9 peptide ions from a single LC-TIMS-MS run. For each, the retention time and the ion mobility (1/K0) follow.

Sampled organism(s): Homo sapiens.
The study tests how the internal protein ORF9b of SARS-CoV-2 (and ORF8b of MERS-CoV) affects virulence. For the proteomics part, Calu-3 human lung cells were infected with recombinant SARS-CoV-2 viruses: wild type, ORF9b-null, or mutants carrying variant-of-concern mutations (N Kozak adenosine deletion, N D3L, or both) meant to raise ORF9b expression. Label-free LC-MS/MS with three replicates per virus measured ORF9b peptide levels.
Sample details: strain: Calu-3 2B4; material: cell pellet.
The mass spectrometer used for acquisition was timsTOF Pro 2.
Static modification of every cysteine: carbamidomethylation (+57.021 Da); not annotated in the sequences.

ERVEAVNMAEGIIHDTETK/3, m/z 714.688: 37.3 min, 1/K0 0.997
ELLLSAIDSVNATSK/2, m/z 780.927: 43.4 min, 1/K0 1.066
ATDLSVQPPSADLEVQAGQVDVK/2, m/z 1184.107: 40.8 min, 1/K0 1.280
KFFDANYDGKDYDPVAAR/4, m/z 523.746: 32.0 min, 1/K0 0.863
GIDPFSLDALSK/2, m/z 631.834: 45.4 min, 1/K0 0.946
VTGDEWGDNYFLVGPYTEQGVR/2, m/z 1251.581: 47.7 min, 1/K0 1.286
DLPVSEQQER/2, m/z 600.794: 19.3 min, 1/K0 0.891
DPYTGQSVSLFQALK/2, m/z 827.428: 45.6 min, 1/K0 1.071
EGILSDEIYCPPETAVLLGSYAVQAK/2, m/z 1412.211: 52.6 min, 1/K0 1.400